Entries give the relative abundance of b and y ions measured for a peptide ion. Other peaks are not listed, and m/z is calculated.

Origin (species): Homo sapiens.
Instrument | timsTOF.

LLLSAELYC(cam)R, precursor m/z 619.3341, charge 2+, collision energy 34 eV
340.259	651	b(3)
498.213	741	y(3)
611.297	908	y(4)
740.340	575	y(5)
811.377	818	y(6)
898.409	893	y(7)
1011.493	999	y(8)
1124.577	151	y(9)

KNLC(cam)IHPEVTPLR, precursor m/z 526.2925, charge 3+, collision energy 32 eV
385.256	363	y(3)
406.237	309	y(7)²⁺
474.767	243	y(8)²⁺
486.303	403	y(4)
496.753	316	b(8)²⁺
516.260	185	b(4)
585.372	381	y(5)
611.324	164	y(10)²⁺
629.344	254	b(5)
667.866	229	y(11)²⁺
714.414	534	y(6)
724.888	374	y(12)²⁺
766.403	127	b(6)
811.467	999	y(7)
948.526	429	y(8)
1061.610	134	y(9)
1221.641	76	y(10)

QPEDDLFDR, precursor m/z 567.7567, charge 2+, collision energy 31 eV
290.146	850	y(2)
437.214	999	y(3)
470.188	290	b(4)
550.298	431	y(4)
665.325	454	y(5)
780.352	815	y(6)
845.368	212	b(7)
909.395	368	y(7)
960.395	482	b(8)
1006.448	180	y(8)

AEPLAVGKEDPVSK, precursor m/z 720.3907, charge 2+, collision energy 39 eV
234.145	754	y(2)
298.140	754	b(3)
411.224	590	b(4)
430.266	999	y(4)
482.261	863	b(5)
581.329	509	b(6)
638.351	445	b(7)
674.336	545	y(6)
802.430	418	y(7)
859.452	318	y(8)
958.520	636	y(9)
1010.515	182	b(10)
1029.557	563	y(10)
1107.568	191	b(11)
1239.694	91	y(12)

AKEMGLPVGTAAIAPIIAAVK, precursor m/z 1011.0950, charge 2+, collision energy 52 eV
317.218	999	y(3)
329.182	240	b(3)
517.244	403	b(5)
614.424	471	y(6)
630.328	346	b(6)
711.476	817	y(7)
727.381	519	b(7)
782.513	711	y(8)
826.449	672	b(8)
883.471	672	b(9)
966.635	211	y(10)
984.518	596	b(10)
1055.555	183	b(11)
1239.677	230	b(13)
1391.862	384	y(15)

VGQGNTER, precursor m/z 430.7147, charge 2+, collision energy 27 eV
304.162	504	y(2)
342.177	999	b(4)
519.252	928	y(4)
576.274	636	y(5)
704.332	838	y(6)
761.354	525	y(7)

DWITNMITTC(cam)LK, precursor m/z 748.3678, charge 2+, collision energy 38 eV
302.114	790	b(2)
516.245	999	b(4)
521.275	988	y(4)
622.323	626	y(5)
735.407	582	y(6)
1081.538	439	y(9)